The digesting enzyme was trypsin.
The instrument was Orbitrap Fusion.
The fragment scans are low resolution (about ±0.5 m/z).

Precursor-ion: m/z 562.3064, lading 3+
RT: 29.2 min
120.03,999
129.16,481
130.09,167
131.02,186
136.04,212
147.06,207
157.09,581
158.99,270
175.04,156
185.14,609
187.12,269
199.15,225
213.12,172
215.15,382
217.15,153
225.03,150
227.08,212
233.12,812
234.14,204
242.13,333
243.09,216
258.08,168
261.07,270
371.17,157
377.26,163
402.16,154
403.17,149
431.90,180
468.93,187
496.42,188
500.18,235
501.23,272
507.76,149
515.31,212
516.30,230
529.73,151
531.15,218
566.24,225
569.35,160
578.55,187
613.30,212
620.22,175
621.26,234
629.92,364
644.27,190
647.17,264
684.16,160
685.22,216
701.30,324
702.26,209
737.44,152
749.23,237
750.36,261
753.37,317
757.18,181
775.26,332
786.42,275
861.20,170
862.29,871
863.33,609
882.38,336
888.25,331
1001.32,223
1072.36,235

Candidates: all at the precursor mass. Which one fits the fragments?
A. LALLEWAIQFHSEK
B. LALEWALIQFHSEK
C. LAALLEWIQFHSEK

Answer: B (LALEWALIQFHSEK). b and y ions that find a matching peak: 7 for A, 13 for B and 7 for C.

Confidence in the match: 0.99
Assigned peaks: {"immonium F": 120.03, "y1": 147.06, "a2": 157.09, "immonium W": 158.99, "b2": 185.14, "y2-H2O": 258.08, "y4": 500.18, "y8²⁺": 501.23, "b5": 613.30, "y10²⁺": 629.92, "y5": 647.17, "b6": 684.16, "y6-H2O": 757.18, "y6": 775.26, "y13²⁺": 786.42, "y7": 888.25, "y8": 1001.32, "y9": 1072.36}